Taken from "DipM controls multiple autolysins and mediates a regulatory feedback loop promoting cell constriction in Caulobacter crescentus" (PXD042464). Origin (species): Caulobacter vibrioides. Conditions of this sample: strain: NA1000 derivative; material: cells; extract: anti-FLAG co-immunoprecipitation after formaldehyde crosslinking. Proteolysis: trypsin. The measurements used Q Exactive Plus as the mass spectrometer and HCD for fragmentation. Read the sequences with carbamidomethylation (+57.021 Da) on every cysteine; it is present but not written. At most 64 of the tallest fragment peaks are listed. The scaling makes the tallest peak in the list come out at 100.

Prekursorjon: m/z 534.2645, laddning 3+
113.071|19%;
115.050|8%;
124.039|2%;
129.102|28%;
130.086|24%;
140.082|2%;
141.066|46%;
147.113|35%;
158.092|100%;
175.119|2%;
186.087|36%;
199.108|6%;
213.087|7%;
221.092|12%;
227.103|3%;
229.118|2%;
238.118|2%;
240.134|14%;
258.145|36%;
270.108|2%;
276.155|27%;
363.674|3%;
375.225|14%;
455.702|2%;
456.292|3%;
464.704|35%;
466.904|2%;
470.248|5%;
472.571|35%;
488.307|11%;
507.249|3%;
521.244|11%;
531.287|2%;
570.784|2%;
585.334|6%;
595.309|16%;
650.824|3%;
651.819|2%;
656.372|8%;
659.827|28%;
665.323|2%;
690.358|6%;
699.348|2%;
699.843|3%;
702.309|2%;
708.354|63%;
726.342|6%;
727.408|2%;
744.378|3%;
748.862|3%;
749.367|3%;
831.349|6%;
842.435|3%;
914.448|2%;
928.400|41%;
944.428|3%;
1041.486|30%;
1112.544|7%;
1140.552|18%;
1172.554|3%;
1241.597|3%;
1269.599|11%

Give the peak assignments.
mz,ion
129.102,y1-H2O
130.086,y1-NH3
147.113,y1
158.092,a2
186.087,b2
199.108,internal PE-CO
227.103,internal PE
229.118,internal DI
258.145,y2-H2O
276.155,y2
375.225,y3
472.571,y12^3
488.307,y4
595.309,y10^2
650.824,y11-H2O^2
659.827,y11^2
699.348,y12-H2O^2
699.843,y12-NH3^2
708.354,y12^2
726.342,internal PEERVD

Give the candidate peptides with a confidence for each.
NAPEERVDSDIVEK
ID confidence: secure